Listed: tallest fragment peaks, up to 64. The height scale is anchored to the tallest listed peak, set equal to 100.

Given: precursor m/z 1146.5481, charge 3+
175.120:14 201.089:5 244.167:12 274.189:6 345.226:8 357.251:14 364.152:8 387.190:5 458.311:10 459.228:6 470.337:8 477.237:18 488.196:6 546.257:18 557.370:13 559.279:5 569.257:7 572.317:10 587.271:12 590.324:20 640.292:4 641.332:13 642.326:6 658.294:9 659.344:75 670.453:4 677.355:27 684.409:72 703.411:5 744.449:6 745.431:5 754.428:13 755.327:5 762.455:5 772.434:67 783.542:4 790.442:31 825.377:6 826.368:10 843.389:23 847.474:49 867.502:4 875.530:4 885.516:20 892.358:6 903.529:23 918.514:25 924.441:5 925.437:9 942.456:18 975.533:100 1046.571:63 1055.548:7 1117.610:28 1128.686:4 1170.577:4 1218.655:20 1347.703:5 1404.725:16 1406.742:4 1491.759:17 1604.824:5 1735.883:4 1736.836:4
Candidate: AEATDVANAVLDGTDC[+57.0215]VMLSGETAAGAYPELAVR [99%]
Calculated mass: 3436.6127 Da
Mass error: +2.9 ppm
Share of listed intensity explained: 55%
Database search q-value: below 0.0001
Observed mass: 3436.622 Da
Order not fixed by the main ion series: A1-E2, A3-D5, A7-A9, G13-V17, P29-E30
Annotated peaks:
y1 175.120
b2 201.089
y2 274.189
y3 345.226
int ATDV 387.190
y4 458.311
b5 488.196
a6 559.279
b6-H2O 569.257
b6 587.271
b7-H2O 640.292
y6 684.409
b8-NH3 755.327
b9-H2O 825.377
b9-NH3 826.368
b9 843.389
y7 847.474
y8 918.514
b10-H2O 924.441
b10-NH3 925.437
b10 942.456
y9 975.533
y10 1046.571
b11 1055.548
y11 1117.610
b12 1170.577
y12 1218.655
y13 1347.703
y14 1404.725
y15 1491.759
y16 1604.824
y17 1735.883

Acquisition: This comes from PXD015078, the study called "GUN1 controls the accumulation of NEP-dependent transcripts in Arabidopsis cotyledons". The material is from Arabidopsis thaliana. Conditions of this sample: strain: Col-0; genotype: wild type; material: seedlings (cotyledons); treatment: lincomycin; time: 6 days after sowing; extract: soluble protein fraction. Peptides were generated by digestion with trypsin. The experiment used Q Exactive as its mass spectrometer.